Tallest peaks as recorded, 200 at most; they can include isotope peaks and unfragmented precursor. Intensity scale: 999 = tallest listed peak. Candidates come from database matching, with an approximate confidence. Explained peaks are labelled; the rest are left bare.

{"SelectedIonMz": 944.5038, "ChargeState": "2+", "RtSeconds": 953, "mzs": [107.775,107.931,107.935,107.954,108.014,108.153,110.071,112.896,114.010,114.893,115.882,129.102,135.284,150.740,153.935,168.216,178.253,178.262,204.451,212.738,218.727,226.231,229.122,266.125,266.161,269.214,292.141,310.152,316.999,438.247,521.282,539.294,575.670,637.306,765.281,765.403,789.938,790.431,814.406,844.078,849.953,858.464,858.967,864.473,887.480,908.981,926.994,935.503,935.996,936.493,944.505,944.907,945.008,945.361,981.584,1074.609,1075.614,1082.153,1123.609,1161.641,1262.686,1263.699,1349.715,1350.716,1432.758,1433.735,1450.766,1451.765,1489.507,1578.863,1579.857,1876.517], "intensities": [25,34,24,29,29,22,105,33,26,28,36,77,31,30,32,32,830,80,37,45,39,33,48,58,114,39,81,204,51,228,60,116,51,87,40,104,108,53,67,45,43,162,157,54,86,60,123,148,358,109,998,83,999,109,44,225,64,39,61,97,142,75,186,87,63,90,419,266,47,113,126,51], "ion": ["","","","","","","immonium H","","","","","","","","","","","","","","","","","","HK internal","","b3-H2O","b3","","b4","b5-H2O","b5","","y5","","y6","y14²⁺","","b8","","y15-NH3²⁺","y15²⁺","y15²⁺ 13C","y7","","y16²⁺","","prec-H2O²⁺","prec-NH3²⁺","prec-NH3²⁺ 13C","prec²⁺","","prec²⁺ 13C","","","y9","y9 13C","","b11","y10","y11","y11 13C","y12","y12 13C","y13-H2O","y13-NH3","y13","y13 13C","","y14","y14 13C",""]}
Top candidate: ATHKTSTSPIVKSFNRN
Reliability: 99%
Could also be: none in contention
PTMs: none; Calculated monoisotopic mass: 1886.9963 Da; Mass error: -1.7 ppm; Explained intensity: 72%; Cleavages seen: 11 of 16; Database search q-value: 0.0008; Specificity: one end was not made by the enzyme; Stretches of unproven order: P9-I10, S13-N17

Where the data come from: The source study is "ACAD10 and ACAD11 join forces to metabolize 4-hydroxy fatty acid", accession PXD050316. Sample source (organism): Homo sapiens. Recorded for this sample: material: cell lysate affinity pull-down; extract: anti-HA pull-down. Proteolytic enzyme: Glu-C. The instrument in this experiment was Orbitrap Fusion Lumos; ions were fragmented by HCD.